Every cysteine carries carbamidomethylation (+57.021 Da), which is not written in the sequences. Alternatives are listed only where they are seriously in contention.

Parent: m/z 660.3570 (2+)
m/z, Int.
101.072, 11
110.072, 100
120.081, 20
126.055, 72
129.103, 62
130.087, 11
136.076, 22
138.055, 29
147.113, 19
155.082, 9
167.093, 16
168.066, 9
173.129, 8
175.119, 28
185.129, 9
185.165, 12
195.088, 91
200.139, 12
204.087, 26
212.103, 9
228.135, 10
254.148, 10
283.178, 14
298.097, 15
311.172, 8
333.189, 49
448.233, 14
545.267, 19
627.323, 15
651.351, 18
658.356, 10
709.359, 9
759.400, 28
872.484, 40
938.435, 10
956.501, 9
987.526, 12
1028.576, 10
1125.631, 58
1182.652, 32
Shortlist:
1) HGPGVLTLPDGTR	99%
PTMs: none
Formula: C57H94N18O18
Theoretical neutral mass: 1318.6993 Da
Share of listed intensity explained: 53%
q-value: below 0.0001
From protein: Putative Phosphatidylinositol-4-phosphate 5-kinase (QR46_3973, A0A132NPW1)
Position in protein: 274-286
Species: Giardia duodenalis
Labelled peaks: 110.072 immonium H, 155.082 internal-GP, 167.093 a2+, 175.119 y1+, 195.088 b2+, 212.103 internal-GPG, 311.172 internal-GPGV, 333.189 y3+, 448.233 b5+, 545.267 y5+, 651.351 parent-H2O++, 658.356 y6+, 759.400 y7+, 987.526 b10+, 1028.576 y10+, 1125.631 y11+, 1182.652 y12+

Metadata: The sample was prepared from Giardia duodenalis assemblage B. Conditions of this sample: strain: WBC6; material: trophozoites; genotype: wild type (untransfected); medium: modified TYI-S-33. Protein cleavage by trypsin. The spectra come from Q Exactive HF, and fragmentation was by HCD.